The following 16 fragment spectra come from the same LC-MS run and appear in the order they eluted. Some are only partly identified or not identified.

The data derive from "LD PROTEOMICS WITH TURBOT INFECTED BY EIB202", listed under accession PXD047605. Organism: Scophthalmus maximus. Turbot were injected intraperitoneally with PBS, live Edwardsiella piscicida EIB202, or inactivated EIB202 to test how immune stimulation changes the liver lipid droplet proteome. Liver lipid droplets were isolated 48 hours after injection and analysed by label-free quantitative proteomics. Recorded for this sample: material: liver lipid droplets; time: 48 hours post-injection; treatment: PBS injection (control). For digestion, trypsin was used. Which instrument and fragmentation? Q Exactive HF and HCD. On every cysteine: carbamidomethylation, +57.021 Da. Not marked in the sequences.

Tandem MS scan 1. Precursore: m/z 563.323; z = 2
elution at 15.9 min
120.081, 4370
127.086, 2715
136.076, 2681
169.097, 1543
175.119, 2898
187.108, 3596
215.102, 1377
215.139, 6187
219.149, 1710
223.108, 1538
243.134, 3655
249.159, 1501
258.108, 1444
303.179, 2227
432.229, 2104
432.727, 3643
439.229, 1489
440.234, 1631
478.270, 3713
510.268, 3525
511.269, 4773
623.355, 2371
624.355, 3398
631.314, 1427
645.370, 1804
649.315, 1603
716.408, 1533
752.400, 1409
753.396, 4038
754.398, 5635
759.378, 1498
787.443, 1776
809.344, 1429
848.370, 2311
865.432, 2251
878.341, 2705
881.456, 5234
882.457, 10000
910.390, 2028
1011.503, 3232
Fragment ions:
175.12 y1 +R
645.37 y7
716.41 y8 +A
787.44 y9 +A
478.27 y11 2+ +PA
623.36 b8
Sequence: VAPAAAAAVATGR (90%)

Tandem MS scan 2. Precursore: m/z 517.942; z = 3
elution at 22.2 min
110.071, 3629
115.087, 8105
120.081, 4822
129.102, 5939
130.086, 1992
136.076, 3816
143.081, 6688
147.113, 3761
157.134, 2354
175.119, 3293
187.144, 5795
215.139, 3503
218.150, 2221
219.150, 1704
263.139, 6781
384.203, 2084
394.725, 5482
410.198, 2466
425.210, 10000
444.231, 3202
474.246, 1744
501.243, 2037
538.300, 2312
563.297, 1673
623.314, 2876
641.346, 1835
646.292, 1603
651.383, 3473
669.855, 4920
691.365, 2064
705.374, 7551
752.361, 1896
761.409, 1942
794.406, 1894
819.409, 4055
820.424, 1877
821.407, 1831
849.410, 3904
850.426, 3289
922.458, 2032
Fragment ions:
147.11 y1 +K
218.15 y2 +A
563.30 y10 2+
641.35 y12 2+ +GV
669.86 y13 2+ +G
705.37 y14 2+ +A
143.08 b2 +AA
129.10 y1-H2O
130.09 y1-NH3
115.09 a2
110.07 immonium H
Sequence: AAAGGVNHDELVSLAK (90%)

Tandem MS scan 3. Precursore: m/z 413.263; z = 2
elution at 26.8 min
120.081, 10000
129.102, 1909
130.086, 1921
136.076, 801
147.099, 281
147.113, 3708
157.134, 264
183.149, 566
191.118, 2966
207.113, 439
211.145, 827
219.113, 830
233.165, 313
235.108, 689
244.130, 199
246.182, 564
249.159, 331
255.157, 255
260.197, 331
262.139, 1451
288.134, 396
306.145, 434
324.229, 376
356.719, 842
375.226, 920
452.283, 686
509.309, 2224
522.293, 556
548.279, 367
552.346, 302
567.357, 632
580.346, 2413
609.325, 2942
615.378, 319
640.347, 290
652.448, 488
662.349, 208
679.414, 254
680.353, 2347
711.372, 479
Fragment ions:
147.11 y1 +K
246.18 y2 +V
615.38 y6
211.15 b2 +PL
324.23 b3 +L
452.28 b4 +Q
509.31 b5 +G
580.35 b6 +A
679.41 b7 +V
129.10 y1-H2O
130.09 y1-NH3
183.15 a2
Sequence: PLLQGAVK (99%)

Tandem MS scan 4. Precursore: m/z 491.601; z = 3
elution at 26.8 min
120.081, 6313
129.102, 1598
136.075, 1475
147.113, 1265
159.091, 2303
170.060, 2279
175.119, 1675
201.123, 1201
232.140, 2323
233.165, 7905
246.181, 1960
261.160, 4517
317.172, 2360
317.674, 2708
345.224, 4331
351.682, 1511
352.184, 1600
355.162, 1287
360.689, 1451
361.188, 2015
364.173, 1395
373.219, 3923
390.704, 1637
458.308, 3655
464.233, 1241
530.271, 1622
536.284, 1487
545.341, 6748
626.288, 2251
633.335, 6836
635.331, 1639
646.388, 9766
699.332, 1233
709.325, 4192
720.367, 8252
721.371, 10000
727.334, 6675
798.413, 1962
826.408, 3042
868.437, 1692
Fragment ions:
175.12 y1 +R
232.14 y2 +G
345.22 y3 +L
458.31 y4 +L
545.34 y5 +S
646.39 y6 +T
626.29 b6
727.33 b7 +T
364.17 b7 2+
826.41 b8 +V
464.23 b9 2+ +T
709.33 b7-H2O
798.41 a8
Sequence: RPGEEGTVTSLLGR via the M+1 peak (99%)

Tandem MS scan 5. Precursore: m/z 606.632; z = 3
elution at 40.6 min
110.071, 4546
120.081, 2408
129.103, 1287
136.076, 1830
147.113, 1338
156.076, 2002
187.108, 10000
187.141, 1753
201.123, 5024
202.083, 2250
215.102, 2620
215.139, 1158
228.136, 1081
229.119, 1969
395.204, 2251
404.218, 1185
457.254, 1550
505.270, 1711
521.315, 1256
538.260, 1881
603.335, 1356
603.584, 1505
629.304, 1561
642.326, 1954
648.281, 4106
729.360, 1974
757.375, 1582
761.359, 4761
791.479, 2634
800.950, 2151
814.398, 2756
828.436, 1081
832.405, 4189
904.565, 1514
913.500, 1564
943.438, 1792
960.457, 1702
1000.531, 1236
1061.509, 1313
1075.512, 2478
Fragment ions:
156.08 y1 +H
395.20 y4 +PAA
757.38 y7 +PQH
814.40 y8 +G
1075.51 y10 +NF
538.26 y10 2+
215.10 b2 +DV
1061.51 b10
187.11 a2
110.07 immonium H
120.08 immonium F
Sequence: DVSNLTINFGPQHPAAH (70%); else none of these (30%)

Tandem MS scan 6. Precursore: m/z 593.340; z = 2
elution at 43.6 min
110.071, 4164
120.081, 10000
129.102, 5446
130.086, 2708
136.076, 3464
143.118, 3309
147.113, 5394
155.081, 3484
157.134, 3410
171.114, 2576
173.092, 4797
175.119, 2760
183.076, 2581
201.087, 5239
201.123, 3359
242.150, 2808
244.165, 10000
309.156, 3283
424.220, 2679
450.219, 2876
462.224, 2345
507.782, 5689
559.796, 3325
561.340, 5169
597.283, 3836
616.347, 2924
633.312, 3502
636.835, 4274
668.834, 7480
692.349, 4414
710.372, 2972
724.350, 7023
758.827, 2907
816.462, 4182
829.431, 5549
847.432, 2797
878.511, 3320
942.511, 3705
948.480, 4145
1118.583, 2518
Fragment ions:
175.12 y1 +R
616.35 y6
816.46 y8 +SL
507.78 y10 2+ +PT
171.11 b2 +GI
143.12 a2
Sequence: GIPTSLAADALR via the M+1 peak (65%); else none of these (35%)

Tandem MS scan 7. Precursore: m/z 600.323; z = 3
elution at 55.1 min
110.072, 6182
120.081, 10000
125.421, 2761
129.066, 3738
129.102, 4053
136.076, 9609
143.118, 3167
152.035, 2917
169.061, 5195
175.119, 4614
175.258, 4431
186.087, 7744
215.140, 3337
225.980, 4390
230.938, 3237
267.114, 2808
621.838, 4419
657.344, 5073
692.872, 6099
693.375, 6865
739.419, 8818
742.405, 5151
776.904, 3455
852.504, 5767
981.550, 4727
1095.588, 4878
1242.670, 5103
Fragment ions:
175.12 y1 +R
739.42 y6
852.50 y7 +L
981.55 y8 +E
1095.59 y9 +N
1242.67 y10 +F
621.84 y10 2+
657.34 y11 2+ +A
692.87 y12 2+ +A
742.41 y13 2+ +V
186.09 b2 +GQ
169.06 b2-NH3
129.07 internal GA
110.07 immonium H
120.08 immonium F
693.38 y12 2+ 13C
Sequence: GQGAVAAFNELSNHLLR via the M+2 peak (99%)

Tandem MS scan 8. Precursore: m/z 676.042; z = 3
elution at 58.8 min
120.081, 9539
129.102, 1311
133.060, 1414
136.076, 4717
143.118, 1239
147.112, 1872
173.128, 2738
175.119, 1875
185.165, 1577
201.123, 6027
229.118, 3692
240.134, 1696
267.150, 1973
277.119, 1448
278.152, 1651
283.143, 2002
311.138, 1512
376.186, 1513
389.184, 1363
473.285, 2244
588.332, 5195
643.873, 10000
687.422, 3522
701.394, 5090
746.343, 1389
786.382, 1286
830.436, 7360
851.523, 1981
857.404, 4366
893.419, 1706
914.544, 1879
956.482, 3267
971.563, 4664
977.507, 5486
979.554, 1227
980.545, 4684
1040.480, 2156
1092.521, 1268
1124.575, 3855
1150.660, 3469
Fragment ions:
175.12 y1 +R
687.42 y7
914.54 y10 +GGI
971.56 y11 +G
786.38 b7
857.40 b8 +A
956.48 b9 +V
136.08 immonium Y
Sequence: LHSAYDVAVVGGGIVGLATAR (90%)

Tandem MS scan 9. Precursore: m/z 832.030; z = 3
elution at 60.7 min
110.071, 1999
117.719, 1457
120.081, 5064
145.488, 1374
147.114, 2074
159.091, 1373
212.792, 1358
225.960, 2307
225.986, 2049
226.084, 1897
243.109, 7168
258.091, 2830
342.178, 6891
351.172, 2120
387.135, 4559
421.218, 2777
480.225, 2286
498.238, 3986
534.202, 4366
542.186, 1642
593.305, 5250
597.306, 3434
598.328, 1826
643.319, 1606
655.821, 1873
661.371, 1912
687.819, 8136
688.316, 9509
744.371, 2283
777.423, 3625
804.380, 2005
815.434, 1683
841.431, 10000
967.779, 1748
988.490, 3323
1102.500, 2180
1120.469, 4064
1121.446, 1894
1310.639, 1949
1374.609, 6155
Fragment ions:
147.11 y1 +K
351.17 y3 +M[Oxidation]G
498.24 y4 +F
597.31 y5 +V
744.37 y6 +F
841.43 y7 +P
421.22 y7 2+
988.49 y8 +F
1374.61 y11 +PCE
687.82 y11 2+
243.11 b2 +NQ
342.18 b3 +V
1120.47 b11
480.23 y4-H2O
226.08 b2-NH3
258.09 internal PC
387.14 internal PCE
534.20 internal PCEF
120.08 immonium F
688.32 y11 2+ 13C
Sequence: NQVYGGNSN[Deamidated]GQPCEFPFVFM[Oxidation]GK (70%); else NQVYGGN[Deamidated]SNGQPCEFPFVFM[Oxidation]GK (15%); else none of these (15%)

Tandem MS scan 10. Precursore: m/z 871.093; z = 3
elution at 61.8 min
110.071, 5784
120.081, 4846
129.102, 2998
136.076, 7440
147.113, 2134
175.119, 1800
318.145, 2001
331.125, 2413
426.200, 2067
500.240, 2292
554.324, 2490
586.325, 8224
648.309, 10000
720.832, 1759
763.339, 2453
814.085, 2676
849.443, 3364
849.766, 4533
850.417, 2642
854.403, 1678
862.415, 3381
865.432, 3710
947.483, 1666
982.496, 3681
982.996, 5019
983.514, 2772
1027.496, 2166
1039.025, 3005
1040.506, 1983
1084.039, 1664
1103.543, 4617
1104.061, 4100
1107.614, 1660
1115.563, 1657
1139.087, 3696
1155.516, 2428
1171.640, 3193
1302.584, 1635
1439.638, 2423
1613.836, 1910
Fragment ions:
147.11 y1 +K
1171.64 y10
586.33 y10 2+
947.48 y16 2+
1027.50 y17 2+ +C
1084.04 y18 2+ +I
331.13 b3 +DNT
1155.52 b10
1302.58 b11 +F
1439.64 b12 +H
129.10 y1-H2O
554.32 y10-CH4SO 2+
426.20 b4-H2O
110.07 immonium H
120.08 immonium F
Sequence: DNTLICHVSDFHPPDITIQLM[Oxidation]K via the M+1 peak (85%); else none of these (15%)

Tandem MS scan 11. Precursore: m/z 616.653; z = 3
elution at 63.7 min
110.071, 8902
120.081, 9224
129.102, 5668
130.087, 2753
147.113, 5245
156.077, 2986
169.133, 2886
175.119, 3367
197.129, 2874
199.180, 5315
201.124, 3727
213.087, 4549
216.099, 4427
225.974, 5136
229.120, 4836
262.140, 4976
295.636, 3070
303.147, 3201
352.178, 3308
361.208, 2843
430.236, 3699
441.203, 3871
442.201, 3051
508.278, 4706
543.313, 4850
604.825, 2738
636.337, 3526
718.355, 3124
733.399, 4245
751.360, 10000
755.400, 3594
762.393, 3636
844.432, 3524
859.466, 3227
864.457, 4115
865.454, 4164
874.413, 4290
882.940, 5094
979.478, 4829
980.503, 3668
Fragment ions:
147.11 y1 +K
262.14 y2 +D
361.21 y3 +V
508.28 y4 +F
636.34 y5 +Q
751.36 y6 +D
864.46 y7 +L
979.48 y8 +D
543.31 b5
755.40 b7 +PD
129.10 y1-H2O
130.09 y1-NH3
199.18 a2
120.08 immonium F
865.45 y7 13C
Sequence: LLSQTPDLDLDQFVDK via the M+1 peak (99%)

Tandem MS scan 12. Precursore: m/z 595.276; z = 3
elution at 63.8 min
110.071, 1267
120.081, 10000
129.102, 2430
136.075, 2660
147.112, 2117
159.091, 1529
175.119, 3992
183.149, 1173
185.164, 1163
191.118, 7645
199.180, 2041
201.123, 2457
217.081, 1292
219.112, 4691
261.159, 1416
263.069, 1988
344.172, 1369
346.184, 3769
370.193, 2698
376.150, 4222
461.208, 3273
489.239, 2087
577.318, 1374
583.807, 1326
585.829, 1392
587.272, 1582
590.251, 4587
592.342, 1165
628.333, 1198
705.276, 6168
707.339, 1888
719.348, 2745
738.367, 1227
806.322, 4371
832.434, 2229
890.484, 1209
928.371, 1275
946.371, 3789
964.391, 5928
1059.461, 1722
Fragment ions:
175.12 y1 +R
346.18 y3 +GN
461.21 y4 +N[Deamidated]
590.25 y5 +E
705.28 y6 +D
806.32 y7 +T
964.39 y9 +GT
219.11 b2 +AF
707.34 b6
946.37 y9-H2O
1059.46 y10-H2O
587.27 y11-NH3 2+
191.12 a2
217.08 internal TD
261.16 internal FL
263.07 internal DM[Oxidation]
376.15 internal LDM[Oxidation]
489.24 internal LDM[Oxidation]L
120.08 immonium F
Sequence: AFLDM[Oxidation]LLGTTDEN[Deamidated]GNR (98%)

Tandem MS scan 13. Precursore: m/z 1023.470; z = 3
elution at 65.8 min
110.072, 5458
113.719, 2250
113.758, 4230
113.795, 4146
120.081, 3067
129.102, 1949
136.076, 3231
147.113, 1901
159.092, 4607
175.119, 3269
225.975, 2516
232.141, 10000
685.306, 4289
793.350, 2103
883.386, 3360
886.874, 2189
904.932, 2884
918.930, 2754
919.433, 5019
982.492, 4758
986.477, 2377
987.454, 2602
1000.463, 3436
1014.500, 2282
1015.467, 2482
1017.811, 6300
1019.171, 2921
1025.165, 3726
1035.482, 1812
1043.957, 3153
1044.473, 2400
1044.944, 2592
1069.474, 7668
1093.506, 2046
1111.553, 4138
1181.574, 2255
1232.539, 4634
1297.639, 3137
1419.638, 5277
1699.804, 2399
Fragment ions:
175.12 y1 +R
232.14 y2 +G
883.39 y7
1069.47 y9 +SV
1232.54 y10 +Y
685.31 y11 2+ +H
793.35 y13 2+ +TD
1111.55 b9
1297.64 b10 +W
1699.80 b13 +WTD
918.93 b14 2+ +H
1000.46 b15 2+ +Y
1043.96 b16 2+ +S
1093.51 b17 2+ +V
1035.48 b16-NH3 2+
110.07 immonium H
120.08 immonium F
136.08 immonium Y
159.09 immonium W
919.43 b14 2+ 13C
Sequence: RLPCVQLDEWWTDHYSVFQCTN[Deamidated]GR (90%)

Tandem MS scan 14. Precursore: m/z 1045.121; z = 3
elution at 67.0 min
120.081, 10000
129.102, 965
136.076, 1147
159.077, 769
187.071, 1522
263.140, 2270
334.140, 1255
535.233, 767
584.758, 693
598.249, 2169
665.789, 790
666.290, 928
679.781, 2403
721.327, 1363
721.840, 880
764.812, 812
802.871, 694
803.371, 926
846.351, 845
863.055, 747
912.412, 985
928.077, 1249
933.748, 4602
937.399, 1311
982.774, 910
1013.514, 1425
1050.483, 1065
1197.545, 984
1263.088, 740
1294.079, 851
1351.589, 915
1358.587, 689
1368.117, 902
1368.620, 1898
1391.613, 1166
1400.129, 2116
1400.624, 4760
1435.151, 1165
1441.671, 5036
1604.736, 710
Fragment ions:
535.23 y5
937.40 y8 +CLE
1050.48 y9 +L
1197.55 y10 +F
1441.67 y12 +PF
721.33 y12 2+
1604.74 y13 +Y
802.87 y13 2+
1294.08 y22 2+
1351.59 y23 2+ +N[Deamidated]
1400.13 y24 2+ +P
933.75 y24 3+
982.77 y25 3+ +F
187.07 b2 +DA
334.14 b3 +F
764.81 b14 2+
846.35 b15 2+ +Y
129.10 y1-H2O
1368.12 y24-CH4SO 2+
1391.61 y24-NH3 2+
159.08 a2
120.08 immonium F
136.08 immonium Y
803.37 y13 2+ 13C
1368.62 y24-CH4SO 2+ 13C
1400.62 y24 2+ 13C
Sequence: DAFPN[Deamidated]GGM[Oxidation]HNLYGHYPFFLCLEDESGK via the M+1 peak (90%)

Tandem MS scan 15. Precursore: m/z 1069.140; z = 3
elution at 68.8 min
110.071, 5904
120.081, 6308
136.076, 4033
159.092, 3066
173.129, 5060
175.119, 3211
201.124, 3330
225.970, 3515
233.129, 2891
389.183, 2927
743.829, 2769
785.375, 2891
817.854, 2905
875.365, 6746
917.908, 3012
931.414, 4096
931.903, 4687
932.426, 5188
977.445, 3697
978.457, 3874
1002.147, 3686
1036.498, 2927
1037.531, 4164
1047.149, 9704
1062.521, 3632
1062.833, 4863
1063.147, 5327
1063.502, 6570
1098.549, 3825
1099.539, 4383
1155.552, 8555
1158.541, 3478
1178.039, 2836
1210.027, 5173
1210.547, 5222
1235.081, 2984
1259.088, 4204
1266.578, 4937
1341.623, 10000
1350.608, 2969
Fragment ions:
175.12 y1 +R
1098.55 y9
1155.55 y10 +G
1341.62 y11 +W
1210.03 y20 2+
1266.58 y21 2+ +L
977.45 y24 3+ +FNH
785.38 b6
1350.61 b11
817.85 b13 2+ +HM[Oxidation]
875.37 b14 2+ +D
931.90 b15 2+ +I
1047.15 prec-CH4SO 3+
110.07 immonium H
120.08 immonium F
136.08 immonium Y
159.09 immonium W
Sequence: SWFNHLGQ[Deamidated]YDTHM[Oxidation]DIWGGENFELSFR via the M+2 peak (90%)

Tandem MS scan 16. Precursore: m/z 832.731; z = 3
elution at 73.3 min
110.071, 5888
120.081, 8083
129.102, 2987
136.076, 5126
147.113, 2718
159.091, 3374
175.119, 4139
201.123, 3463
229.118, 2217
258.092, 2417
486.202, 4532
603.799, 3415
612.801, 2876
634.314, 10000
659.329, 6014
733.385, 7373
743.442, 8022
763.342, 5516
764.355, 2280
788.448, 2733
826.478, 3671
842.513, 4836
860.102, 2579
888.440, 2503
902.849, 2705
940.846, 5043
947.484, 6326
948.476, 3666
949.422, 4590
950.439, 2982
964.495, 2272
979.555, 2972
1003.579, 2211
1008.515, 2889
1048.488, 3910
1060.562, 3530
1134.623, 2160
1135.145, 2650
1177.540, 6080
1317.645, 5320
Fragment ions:
175.12 y1 +R
634.31 y6
733.39 y7 +V
947.48 y9 +DV
1060.56 y10 +L
1317.65 y12 +PC
659.33 y12 2+
763.34 b6
949.42 b7 +W
1048.49 b8 +V
1177.54 b9 +E
950.44 b16-H2O 2+
201.12 internal VE-CO
229.12 internal VE
258.09 internal PC
486.20 internal VEPC
110.07 immonium H
120.08 immonium F
136.08 immonium Y
159.09 immonium W
Sequence: DYHTFVWVEPCLDVVGESVSR via the M+2 peak (90%)